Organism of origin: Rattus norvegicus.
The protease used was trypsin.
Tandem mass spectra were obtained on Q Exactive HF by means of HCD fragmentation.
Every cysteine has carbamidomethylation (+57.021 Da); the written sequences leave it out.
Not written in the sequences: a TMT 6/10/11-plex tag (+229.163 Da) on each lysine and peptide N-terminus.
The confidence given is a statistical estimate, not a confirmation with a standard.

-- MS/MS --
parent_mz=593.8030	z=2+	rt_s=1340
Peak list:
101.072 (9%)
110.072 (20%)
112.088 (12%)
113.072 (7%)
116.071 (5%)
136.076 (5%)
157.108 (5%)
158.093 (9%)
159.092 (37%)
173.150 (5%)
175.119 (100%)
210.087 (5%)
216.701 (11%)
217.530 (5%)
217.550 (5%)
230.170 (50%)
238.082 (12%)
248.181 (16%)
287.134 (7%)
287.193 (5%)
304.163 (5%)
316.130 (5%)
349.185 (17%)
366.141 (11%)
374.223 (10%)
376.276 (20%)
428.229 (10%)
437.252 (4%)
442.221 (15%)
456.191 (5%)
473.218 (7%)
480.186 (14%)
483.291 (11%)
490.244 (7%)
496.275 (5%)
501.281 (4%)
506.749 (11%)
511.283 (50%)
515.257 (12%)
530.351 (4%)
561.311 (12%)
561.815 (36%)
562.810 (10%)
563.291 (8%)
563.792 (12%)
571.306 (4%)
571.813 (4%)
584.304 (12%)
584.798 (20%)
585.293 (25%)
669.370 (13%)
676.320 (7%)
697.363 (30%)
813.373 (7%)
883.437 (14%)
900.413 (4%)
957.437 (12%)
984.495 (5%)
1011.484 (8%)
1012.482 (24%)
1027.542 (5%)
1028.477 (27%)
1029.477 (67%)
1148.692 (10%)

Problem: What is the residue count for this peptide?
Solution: It contains 7 residues.

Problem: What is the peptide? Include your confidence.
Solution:
1) GSHWWER - almost certain, 99%

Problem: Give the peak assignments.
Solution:
175.12,y1
230.17,cleaved tag
511.28,b3
159.09,imm W
697.36,b4
585.29,p-NH3++
1012.48,b6
584.80,p-H2O++
110.07,imm H
349.19,b4++
442.22,b5++
883.44,b5
669.37,a4
112.09,imm R-NH3
506.75,b6++
483.29,a3
374.22,b2
158.09,y1-NH3
490.24,y3
287.13,y2-NH3
813.37,y5
676.32,y4
473.22,y3-NH3
287.19,b1
304.16,y2
157.11,y1-H2O
316.13,int(WE)
984.50,a6
900.41,y6

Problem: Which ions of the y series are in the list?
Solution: y1, y2, y3, y4, y5 and y6.

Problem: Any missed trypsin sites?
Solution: No, none.